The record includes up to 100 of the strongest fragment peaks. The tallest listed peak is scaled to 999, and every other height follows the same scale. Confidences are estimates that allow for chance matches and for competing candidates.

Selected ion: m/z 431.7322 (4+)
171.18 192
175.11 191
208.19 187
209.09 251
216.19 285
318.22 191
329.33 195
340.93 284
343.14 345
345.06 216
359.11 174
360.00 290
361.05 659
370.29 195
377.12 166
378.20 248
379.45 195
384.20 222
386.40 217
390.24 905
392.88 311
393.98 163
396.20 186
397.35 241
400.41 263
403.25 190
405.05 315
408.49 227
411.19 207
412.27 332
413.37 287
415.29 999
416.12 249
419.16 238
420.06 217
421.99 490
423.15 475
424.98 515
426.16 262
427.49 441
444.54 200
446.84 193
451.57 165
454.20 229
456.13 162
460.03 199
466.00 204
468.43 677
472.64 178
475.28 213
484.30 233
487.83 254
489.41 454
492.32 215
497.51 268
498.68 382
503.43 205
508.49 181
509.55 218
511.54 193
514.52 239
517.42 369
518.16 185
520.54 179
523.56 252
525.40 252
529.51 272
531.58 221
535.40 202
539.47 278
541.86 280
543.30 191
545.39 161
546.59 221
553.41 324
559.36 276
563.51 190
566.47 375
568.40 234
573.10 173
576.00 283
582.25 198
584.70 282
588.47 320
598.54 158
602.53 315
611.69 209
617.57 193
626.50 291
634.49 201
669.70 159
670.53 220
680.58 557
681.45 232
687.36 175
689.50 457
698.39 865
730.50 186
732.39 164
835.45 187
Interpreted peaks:
318.22 → y4
415.29 → y5 +P
543.30 → y6 +Q
680.58 → y7 +H
405.05 → y8^2+ +K
576.00 → y11^2+ +DNL
626.50 → y12^2+ +T
698.39 → y14^2+ +GS
216.19 → b2 +SK
329.33 → b3 +I
386.40 → b4 +G
689.50 → b7 +STD
427.49 → precursor-H2O^4+
416.12 → y5 isotope
681.45 → y7 isotope
Proposed peptide: SKIGSTDNLKHQPGGGK (near certain, 99%)
Modifications: none
Chemical formula: C72H122N24O25
Error: -0.9 ppm
Bond coverage: 11 of 16
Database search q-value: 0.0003
From protein: Microtubule-associated protein (LOC110082048, A0ABM5GRP7)
Species: Pogona vitticeps
Neutral mass: 1722.900 Da

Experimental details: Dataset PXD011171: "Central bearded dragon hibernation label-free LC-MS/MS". Material from Pogona vitticeps was analysed. The proteins underwent trypsin digestion. The peptides were measured on Orbitrap Fusion Lumos. Fragment tolerance: 0.5 m/z.